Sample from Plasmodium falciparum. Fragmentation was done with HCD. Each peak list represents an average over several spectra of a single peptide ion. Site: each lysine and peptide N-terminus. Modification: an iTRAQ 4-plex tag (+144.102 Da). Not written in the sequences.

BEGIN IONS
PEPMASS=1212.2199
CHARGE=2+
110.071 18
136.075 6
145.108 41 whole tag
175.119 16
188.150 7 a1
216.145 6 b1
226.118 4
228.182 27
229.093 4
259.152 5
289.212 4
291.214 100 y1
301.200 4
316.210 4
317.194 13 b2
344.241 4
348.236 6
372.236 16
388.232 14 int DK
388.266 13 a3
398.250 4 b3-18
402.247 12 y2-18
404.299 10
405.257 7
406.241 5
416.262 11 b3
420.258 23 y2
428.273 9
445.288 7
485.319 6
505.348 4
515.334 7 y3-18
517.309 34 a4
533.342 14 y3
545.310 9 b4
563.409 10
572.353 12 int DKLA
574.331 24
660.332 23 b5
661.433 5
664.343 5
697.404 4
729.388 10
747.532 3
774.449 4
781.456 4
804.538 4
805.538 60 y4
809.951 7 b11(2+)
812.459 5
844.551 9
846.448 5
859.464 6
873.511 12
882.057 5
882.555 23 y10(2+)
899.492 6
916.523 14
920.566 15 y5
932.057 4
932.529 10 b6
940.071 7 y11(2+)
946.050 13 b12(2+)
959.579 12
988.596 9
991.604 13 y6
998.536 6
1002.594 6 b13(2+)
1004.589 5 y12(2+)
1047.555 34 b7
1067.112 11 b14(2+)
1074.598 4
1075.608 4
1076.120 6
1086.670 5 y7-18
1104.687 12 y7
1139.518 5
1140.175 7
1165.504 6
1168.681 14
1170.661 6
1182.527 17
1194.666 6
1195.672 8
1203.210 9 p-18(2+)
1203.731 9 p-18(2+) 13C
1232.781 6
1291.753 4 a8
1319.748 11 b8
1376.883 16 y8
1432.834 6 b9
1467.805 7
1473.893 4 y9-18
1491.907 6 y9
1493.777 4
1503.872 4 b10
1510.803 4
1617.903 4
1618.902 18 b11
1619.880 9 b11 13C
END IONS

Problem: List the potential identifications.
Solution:
1. ATVEDKDKLADKIEK (prob. 0.99)

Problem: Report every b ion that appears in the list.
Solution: b1, b2, b3, b4, b5, b6, b7, b8, b9, b10, b11, b12, b13 and b14.

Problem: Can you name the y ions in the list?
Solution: y1, y2, y3, y4, y5, y6, y7, y8, y9, y10, y11 and y12.

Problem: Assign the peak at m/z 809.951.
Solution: Identity of m/z 809.951: b11(2+) - the first 11 residues (ATVEDKDKLAD), charge 2+.